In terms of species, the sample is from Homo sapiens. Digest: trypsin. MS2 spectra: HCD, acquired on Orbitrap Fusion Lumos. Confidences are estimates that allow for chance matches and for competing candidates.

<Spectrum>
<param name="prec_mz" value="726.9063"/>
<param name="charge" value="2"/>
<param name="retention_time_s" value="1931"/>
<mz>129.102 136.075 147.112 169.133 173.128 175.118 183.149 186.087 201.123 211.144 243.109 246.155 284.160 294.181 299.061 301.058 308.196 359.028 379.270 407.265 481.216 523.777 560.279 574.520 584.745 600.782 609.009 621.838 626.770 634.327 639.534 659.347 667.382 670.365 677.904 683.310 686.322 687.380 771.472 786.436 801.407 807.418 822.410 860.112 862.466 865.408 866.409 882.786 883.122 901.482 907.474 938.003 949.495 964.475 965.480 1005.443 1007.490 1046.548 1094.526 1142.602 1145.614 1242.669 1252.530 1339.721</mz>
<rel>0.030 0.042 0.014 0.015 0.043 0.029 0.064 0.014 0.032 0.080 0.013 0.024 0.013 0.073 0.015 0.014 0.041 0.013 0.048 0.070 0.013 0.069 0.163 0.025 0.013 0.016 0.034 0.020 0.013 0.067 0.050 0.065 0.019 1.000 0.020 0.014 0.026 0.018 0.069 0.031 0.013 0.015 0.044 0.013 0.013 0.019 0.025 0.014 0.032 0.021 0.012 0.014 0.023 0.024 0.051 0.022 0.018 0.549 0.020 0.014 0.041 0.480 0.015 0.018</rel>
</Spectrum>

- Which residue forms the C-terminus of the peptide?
  R = arginine.

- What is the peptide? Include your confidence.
  IPPVPSTTSPISTR
P(correct): 99%

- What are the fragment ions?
  175.118 → y1 +R
862.466 → y8
949.495 → y9 +S
1046.548 → y10 +P
523.777 → y10^2
1145.614 → y11 +V
1242.669 → y12 +P
621.838 → y12^2
1339.721 → y13 +P
670.365 → y13^2
211.144 → b2 +IP
308.196 → b3 +P
407.265 → b4 +V
183.149 → a2
379.270 → a4
173.128 → internal-IS-28
201.123 → internal-IS
284.160 → internal-VPS
294.181 → internal-PPV

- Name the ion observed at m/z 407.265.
  m/z 407.265 is labelled b4, which refers to the first 4 residues (IPPV), charge 1+.

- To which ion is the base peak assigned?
  m/z: 670.365 | Ion: y13^2 | Description: the last 13 residues (PPVPSTTSPISTR), charge 2+

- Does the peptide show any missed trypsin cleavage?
  No, none.

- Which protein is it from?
  Ataxin-7 (ATXN7, O15265), residues 563 to 576.